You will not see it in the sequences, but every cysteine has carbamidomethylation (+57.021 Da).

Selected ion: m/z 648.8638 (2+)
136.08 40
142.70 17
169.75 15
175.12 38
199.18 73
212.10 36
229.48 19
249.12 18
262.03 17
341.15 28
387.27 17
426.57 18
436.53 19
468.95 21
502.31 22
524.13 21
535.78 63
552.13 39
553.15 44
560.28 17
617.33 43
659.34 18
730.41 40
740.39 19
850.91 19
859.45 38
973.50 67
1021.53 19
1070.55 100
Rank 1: IIPNEIDDVLR
Est. probability: 99%
Modified residues: none
Error: +3.5 ppm
Explained intensity: 60%
Backbone bonds with an ion: 8 of 10
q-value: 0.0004
Neutral mass: 1295.713 Da
Order not shown by the fragments: V9-L10
Peak labels: 175.12 -> y1+, 199.18 -> a2+, 212.10 -> internal PN, 341.15 -> internal PNE, 387.27 -> y3+, 502.31 -> y4+, 535.78 -> y9++, 617.33 -> y5+, 730.41 -> y6+, 859.45 -> y7+, 973.50 -> y8+, 1070.55 -> y9+

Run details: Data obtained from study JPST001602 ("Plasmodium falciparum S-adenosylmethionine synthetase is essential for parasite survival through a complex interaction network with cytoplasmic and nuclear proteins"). Sample conditions: organism: Plasmodium falciparum; strain: NF54; extract: streptavidin pull-down of biotinylated proteins; method: nanoLC-MS/MS Orbitrap Exploris 480 DDA positive mode. The protein sample was treated with trypsin for digestion. Fragmentation was carried out by HCD.